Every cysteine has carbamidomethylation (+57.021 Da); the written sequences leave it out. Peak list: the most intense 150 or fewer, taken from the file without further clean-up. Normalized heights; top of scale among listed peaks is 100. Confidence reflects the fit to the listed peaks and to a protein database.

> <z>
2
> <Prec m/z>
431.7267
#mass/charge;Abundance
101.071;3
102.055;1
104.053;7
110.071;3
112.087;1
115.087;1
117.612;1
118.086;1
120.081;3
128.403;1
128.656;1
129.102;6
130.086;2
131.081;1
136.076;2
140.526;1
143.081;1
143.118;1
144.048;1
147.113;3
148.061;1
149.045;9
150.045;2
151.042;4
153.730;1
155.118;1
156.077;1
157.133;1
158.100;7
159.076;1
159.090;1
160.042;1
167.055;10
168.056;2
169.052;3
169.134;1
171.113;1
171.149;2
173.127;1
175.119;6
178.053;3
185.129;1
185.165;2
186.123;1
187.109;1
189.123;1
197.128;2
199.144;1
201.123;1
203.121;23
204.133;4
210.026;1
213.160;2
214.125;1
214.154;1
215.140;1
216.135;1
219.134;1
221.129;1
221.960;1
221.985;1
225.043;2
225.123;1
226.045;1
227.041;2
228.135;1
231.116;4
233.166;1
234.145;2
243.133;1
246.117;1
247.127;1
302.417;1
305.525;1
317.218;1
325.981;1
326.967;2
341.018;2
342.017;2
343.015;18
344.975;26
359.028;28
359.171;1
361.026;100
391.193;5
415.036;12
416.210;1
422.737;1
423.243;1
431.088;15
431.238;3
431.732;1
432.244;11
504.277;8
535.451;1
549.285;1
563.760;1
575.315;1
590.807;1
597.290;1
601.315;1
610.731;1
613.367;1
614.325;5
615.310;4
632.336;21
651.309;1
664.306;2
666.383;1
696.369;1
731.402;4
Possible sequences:
1. MVQLSER, almost certain, 99%
Modified residues: none
Monoisotopic mass: 861.4378 Da
Intensity explained: 22%
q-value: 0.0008
Order not shown by the fragments: S5-E6
Explained peaks: 175.119 -> y1, 391.193 -> y3, 504.277 -> y4, 632.336 -> y5, 731.402 -> y6, 231.116 -> b2, 359.171 -> b3, 614.325 -> y5-H2O, 615.310 -> y5-NH3, 203.121 -> a2, 101.071 -> imm. Q, 102.055 -> imm. E, 104.053 -> imm. M, 112.087 -> imm. R-NH3

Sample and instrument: Protein digestion was performed with trypsin. Instrument used: Orbitrap Fusion. Fragment m/z values are singly charged equivalents where a charge could be assigned, and as recorded otherwise.